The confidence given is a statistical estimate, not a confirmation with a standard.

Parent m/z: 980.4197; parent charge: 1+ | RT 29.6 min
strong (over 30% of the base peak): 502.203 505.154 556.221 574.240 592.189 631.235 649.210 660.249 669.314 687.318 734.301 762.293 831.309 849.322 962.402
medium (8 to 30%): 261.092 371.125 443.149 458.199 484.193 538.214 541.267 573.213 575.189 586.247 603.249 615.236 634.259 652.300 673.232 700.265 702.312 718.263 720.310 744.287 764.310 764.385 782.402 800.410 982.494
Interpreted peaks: [(734.301, "a7"), (762.293, "b7"), (649.210, "b6"), (849.322, "b8"), (962.402, "parent-H2O"), (592.189, "b5"), (831.309, "b8-H2O"), (505.154, "b4"), (744.287, "b7-H2O"), (261.092, "b2")]
Shortlist:
1) MEEDSGLSL: 0.99
PTMs: none
Elemental formula: C39H65N9O18S
Monoisotopic mass: 979.4168 Da
Mass error: -4.5 ppm
Share of listed intensity explained: 40%
Backbone bonds with an ion: 6 of 8
From protein: Vascular endothelial growth factor receptor 2 (KDR, P35968)
Location: 1186-1194
Protein's organism: Homo sapiens
Measured neutral mass: 979.412 Da
Order taken from the database: M1-E2, E3-D4

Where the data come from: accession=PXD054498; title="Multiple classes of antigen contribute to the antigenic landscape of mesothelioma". Source species: Homo sapiens. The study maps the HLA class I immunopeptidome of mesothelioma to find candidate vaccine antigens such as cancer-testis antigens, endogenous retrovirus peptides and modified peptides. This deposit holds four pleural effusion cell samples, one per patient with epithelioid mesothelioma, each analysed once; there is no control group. No protease digestion was performed before the peptides were measured. MS used: Bruker Daltonics timsTOF series.